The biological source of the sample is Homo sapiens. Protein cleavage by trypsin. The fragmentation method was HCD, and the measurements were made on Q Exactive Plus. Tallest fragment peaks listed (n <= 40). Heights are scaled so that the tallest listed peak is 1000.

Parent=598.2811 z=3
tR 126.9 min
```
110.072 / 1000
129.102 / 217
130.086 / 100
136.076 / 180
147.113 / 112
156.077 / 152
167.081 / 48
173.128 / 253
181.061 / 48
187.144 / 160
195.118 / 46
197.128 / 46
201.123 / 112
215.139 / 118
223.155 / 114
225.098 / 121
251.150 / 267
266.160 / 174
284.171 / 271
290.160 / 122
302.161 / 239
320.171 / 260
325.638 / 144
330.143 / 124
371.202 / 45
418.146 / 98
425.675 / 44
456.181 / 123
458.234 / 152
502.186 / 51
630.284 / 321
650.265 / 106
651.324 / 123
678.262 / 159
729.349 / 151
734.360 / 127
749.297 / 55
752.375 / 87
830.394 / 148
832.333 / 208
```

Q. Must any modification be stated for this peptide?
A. Yes, modified as follows: phosphorylation on S3.

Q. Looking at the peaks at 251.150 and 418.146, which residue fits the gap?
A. Between the peaks lies a gap of 166.996, matching serine (S) with phosphorylation, for which the residue mass is 166.998.

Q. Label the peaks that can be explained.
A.
ion	m/z
y1 +K	147.113
y2 +H	284.171
y3 +S	371.202
y4 +S	458.234
y6 +GD	630.284
y7 +V	729.349
y8 +T	830.394
b2 +HL	251.150
b3 +S(ph)	418.146
b5 +PY	678.262
b6 +A	749.297
b7^2 +T	425.675
y1-18	129.102
y1-17	130.086
y2-18	266.160
b3-98	320.171
b6-98	651.324
b7-98	752.375
b7-18	832.333
a2	223.155
a5	650.265
int TV-28	173.128
int TL-28	187.144
int TL-18	197.128
int TV	201.123
int TL	215.139
int SH	225.098
imm. H	110.072
imm. Y	136.076

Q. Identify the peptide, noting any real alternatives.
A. HLS(ph)PYATLTVGDSSHK (99%)

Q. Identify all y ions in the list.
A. y1, y2, y3, y4, y6, y7 and y8.

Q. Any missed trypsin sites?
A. No missed sites.

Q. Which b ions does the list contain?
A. b2, b3, b5, b6 and b7.